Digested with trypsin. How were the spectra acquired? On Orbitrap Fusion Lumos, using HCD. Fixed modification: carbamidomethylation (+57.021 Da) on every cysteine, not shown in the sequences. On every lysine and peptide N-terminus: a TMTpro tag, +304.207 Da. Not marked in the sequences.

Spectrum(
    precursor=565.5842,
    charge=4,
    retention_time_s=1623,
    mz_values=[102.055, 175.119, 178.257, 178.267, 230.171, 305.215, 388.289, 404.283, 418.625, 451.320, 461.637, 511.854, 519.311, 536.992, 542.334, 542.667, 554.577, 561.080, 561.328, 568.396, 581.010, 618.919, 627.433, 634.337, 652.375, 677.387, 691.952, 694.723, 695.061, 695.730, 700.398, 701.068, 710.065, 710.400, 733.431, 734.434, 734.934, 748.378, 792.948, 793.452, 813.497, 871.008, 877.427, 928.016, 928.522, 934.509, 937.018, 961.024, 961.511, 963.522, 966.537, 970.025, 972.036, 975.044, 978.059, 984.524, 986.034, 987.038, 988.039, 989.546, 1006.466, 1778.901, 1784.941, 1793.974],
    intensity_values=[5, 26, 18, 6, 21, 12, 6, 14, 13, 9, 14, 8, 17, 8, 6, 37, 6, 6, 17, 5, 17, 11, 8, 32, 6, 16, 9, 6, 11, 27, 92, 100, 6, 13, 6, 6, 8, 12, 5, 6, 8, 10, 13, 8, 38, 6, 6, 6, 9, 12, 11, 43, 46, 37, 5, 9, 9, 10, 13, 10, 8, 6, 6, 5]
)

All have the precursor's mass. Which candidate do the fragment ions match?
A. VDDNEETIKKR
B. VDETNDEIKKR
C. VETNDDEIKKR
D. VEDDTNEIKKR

It is A, VDDNEETIKKR.

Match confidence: 99%
Fragment matches: {"175.119": "y(1)", "627.433": "y(5)++", "418.625": "y(5)+++", "691.952": "y(6)++", "461.637": "y(6)+++", "813.497": "y(8)++", "542.667": "y(8)+++", "871.008": "y(9)++", "581.010": "y(9)+++", "928.522": "y(10)++", "404.283": "b(1)", "519.311": "b(2)", "634.337": "b(3)", "748.378": "b(4)", "877.427": "b(5)", "1006.466": "b(6)", "511.854": "y(3)-NH3++", "568.396": "y(4)-NH3++", "618.919": "y(5)-NH3++", "561.080": "p-H2O++++", "561.328": "p-NH3++++", "102.055": "immonium E", "305.215": "whole tag"}